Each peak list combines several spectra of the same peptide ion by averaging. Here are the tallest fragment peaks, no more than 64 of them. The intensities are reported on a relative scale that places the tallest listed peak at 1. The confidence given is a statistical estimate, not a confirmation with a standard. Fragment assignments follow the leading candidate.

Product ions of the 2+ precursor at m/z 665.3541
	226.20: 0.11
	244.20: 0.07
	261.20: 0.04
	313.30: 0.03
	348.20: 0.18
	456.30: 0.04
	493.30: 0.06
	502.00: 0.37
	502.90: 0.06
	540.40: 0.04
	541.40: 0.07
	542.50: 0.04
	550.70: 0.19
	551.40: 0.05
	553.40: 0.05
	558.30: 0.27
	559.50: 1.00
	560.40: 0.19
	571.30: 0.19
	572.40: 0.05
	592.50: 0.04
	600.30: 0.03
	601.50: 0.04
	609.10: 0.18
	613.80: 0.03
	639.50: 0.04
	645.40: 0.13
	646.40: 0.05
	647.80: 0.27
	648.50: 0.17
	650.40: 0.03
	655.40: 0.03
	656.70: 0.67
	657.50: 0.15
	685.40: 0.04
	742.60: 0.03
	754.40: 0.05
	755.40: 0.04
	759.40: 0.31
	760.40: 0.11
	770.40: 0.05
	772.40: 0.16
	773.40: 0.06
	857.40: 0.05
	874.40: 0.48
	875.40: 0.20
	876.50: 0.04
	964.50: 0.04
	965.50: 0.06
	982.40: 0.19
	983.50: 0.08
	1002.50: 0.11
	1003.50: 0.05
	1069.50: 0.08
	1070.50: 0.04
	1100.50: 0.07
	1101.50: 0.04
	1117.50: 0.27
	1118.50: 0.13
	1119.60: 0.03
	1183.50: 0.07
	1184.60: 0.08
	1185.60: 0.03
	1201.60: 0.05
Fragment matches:
| m/z | ion |
|---|---|
| 244.20 | y2-NH3 |
| 261.20 | y2 |
| 348.20 | y3 |
| 456.30 | b4 |
| 502.00 | y9²⁺ |
| 553.40 | b5-H2O |
| 558.30 | y5 |
| 559.50 | y10²⁺ |
| 571.30 | b5 |
| 572.40 | b5 isotope |
| 609.10 | y11²⁺ |
| 645.40 | y6 |
| 646.40 | y6 isotope |
| 656.70 | precursor-H2O²⁺ |
| 685.40 | b6 |
| 754.40 | b7-H2O |
| 759.40 | y7 |
| 760.40 | y7 isotope |
| 772.40 | b7 |
| 773.40 | b7 isotope |
| 857.40 | y8-NH3 |
| 874.40 | y8 |
| 875.40 | y8 isotope |
| 964.50 | b9-H2O |
| 965.50 | b9-NH3 |
| 982.40 | b9 |
| 983.50 | b9 isotope |
| 1002.50 | y9 |
| 1003.50 | y9 isotope |
| 1069.50 | b10 |
| 1070.50 | b10 isotope |
| 1100.50 | y10-NH3 |
| 1101.50 | y10-NH3 isotope |
| 1117.50 | y10 |
| 1118.50 | y10 isotope |
| 1183.50 | b11 |
Matches:
  LVDKDNSPISNK (almost certain)
PTMs: none; Formula: C56H96N16O21; Theoretical neutral mass: 1328.6936 Da; Intensity explained: 75%; Cleavages seen: 10 of 11; Taxon: Gallus gallus; Stretches of unproven order: P8-I9

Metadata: The sample was taken from Gallus gallus. Fragmentation used: CID. Fragments were measured at unit resolution, so match them within 0.5 m/z.